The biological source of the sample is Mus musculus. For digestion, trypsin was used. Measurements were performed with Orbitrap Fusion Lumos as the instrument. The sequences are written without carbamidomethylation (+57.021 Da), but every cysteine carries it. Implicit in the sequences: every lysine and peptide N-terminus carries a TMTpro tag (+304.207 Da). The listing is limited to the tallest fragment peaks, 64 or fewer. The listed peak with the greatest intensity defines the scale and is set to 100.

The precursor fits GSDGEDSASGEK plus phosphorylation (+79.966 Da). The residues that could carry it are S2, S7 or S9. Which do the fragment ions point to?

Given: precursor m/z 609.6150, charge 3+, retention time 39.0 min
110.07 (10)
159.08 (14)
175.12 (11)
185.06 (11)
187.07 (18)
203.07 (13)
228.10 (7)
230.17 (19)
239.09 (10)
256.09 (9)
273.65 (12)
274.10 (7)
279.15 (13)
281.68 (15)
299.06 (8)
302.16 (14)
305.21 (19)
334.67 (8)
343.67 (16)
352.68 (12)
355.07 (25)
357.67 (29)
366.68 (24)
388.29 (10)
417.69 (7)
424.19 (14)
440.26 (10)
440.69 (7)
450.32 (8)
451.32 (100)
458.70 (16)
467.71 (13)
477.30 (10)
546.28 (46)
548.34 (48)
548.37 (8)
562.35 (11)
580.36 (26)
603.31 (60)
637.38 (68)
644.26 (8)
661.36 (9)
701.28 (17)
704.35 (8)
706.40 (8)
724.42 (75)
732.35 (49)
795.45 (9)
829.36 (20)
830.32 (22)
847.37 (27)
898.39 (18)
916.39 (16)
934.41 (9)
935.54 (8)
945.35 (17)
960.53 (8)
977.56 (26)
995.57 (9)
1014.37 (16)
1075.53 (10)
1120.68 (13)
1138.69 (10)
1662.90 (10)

Assigned site S2: GS(+79.97)DGEDSASGEK. For b4 at 701.28, b5 at 830.32 and b6 at 945.35, S2 gives a match and placement on S7 gives none. The observation of b4 at 701.28, y4 at 724.42 and b5 at 830.32 is consistent with S2 and inconsistent with S9.

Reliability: confident
Fragment assignments: {"int(SA)": 159.08, "int(DS-H2O)": 185.06, "int(GE)": 187.07, "int(DS)": 203.07, "int(DSA-H2O)": 256.09, "int(DSA)": 274.10, "y2-H2O++": 281.68, "intact tag": 305.21, "y1": 451.32, "b3-H3PO4": 546.28, "y2-H2O": 562.35, "y2": 580.36, "b4-H3PO4": 603.31, "y3": 637.38, "b3": 644.26, "b4": 701.28, "y4-H2O": 706.40, "y4": 724.42, "b5-H3PO4": 732.35, "y5": 795.45, "b5": 830.32, "b6-H3PO4": 847.37, "b7-H3PO4": 934.41, "b6": 945.35, "b7-H2O": 1014.37}